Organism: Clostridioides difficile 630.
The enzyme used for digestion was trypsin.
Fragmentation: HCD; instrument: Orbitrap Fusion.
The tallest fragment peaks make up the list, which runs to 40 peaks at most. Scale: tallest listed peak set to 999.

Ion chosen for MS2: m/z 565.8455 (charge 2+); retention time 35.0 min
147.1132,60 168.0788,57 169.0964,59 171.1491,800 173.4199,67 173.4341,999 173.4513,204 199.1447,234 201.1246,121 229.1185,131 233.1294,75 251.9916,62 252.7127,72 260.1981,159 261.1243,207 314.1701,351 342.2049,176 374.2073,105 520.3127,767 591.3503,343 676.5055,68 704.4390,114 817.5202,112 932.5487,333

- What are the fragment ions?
  y(1) +K at 147.1132, y(2) +L at 260.1981, y(4) +PY at 520.3127, y(5) +A at 591.3503, y(6) +L at 704.4390, y(7) +L at 817.5202, y(8) +D at 932.5487, b(2) +VV at 199.1447, b(3) +D at 314.1701, a(2) at 171.1491, int. AP at 169.0964, int. DL-CO at 201.1246, int. DL at 229.1185, int. PY-CO at 233.1294, int. PY at 261.1243, int. DLL at 342.2049, int. PYL at 374.2073

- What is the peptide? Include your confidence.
  VVDLLAPYLK, probability 99%

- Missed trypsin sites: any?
  No missed sites.